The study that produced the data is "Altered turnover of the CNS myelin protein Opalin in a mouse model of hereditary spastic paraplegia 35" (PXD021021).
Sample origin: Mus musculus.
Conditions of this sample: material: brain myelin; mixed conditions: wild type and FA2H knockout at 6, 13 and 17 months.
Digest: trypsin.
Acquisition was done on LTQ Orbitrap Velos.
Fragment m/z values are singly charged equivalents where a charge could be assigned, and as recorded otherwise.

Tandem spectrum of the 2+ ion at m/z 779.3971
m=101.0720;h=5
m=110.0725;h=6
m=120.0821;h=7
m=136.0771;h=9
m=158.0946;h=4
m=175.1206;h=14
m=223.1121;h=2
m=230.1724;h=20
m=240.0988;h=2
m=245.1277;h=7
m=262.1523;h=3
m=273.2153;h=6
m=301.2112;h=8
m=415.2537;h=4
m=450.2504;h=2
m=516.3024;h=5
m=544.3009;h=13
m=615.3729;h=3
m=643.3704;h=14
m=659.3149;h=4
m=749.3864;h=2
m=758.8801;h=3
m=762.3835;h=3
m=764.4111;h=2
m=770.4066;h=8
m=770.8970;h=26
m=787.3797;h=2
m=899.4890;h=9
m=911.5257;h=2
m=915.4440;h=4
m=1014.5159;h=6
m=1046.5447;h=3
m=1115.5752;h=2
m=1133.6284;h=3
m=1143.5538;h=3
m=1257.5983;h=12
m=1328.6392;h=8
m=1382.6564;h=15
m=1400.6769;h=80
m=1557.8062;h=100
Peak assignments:
  175.1206 y1
  262.1523 y2
  659.3149 y5
  787.3797 y6
  915.4440 y7
  1014.5159 y8
  1143.5538 y9
  1257.5983 y10
  301.2112 b1
  415.2537 b2
  544.3009 b3
  643.3704 b4
  899.4890 b6
  1046.5447 b7
  158.0946 y1-NH3
  245.1277 y2-NH3
  1115.5752 b8-H2O
  273.2153 a1
  516.3024 a3
  615.3729 a4
  770.4066 parent-H2O 2+
  770.8970 parent-NH3 2+
  1557.8062 parent
  101.0720 immonium Q
  120.0821 immonium F
  136.0771 immonium Y
  230.1724 intact tag
Best hit: (+229.16)-ANEVQQFSYSR, 0.99
Modifications: a TMT 6/10/11-plex tag on the N-terminus | Elemental formula: C65[13C]4H105N18[15N]O22 | Mass error: +0.7 ppm | Explained intensity: 70% | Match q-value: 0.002 | Organism: Mus musculus